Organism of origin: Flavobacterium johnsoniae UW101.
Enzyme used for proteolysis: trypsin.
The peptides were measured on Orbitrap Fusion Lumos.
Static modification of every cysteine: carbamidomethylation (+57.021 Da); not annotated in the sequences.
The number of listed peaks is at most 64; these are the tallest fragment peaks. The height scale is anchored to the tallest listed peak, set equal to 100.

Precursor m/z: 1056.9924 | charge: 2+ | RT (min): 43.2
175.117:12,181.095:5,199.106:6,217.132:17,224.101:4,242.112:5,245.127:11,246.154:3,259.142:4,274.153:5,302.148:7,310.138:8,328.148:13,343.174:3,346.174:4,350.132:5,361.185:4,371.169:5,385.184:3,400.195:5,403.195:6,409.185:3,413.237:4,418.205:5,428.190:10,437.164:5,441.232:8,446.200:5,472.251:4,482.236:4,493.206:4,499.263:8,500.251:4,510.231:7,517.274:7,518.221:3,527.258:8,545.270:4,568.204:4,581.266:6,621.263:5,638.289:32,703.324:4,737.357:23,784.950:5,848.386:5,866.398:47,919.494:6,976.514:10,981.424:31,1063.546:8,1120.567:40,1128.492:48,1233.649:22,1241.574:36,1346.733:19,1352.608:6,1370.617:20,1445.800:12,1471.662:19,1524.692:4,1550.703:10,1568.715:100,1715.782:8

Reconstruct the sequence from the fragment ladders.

The 2+ precursor ion, m/z 1056.9924, has neutral mass 2111.970 Da.

y series (read from the C-terminus; start 19.018, water plus a proton):
y1 175.117: +156.099 = R
y2 246.154: +71.037 = A
y3 409.185: +163.031 = M(+31.99)
y4 510.231: +101.046 = T
y5 581.266: +71.035 = A
y6 638.289: +57.023 = G
y7 737.357: +99.068 = V
y8 866.398: +129.041 = E
y9 981.424: +115.026 = D
y10 1128.492: +147.068 = F
y11 1241.574: +113.082 = L/I
y12 1370.617: +129.043 = E
y13 1471.662: +101.045 = T
y14 1568.715: +97.053 = P
y15 1715.782: +147.067 = F
Gap between the last y ion and the whole peptide (MH+): 397.20 = an unassigned stretch

Combined: <gap 397.20>FPTELFDEVGATM(diox)AR. These steps give only the mass of each gap. Leu and Ile weigh the same, so both are written L.

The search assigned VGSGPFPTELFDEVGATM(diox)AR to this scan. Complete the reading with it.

397.20: VGSGP, 397.196 by calculation
Its calculated mass is 2111.983 Da, and the precursor gives 2111.970.

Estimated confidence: 0.90
Ions assigned:
175.117: y1+
181.095: internal PT-H2O
199.106: internal PT
217.132: internal PF-CO
224.101: internal SGP-H2O
242.112: internal SGP
245.127: internal PF
246.154: y2+
302.148: internal GPF
310.138: internal PTE-H2O
328.148: internal PTE
346.174: internal FPT
409.185: y3+
441.232: internal PTEL
493.206: y4-NH3+
510.231: y4+
517.274: a6+
527.258: b6-H2O+
545.270: b6+
581.266: y5+
621.263: y6-NH3+
638.289: y6+
703.324: internal PTELFD
737.357: y7+
848.386: y8-H2O+
866.398: y8+
981.424: y9+
1128.492: y10+
1241.574: y11+
1352.608: y12-H2O+
1370.617: y12+
1471.662: y13+
1550.703: y14-H2O+
1568.715: y14+
1715.782: y15+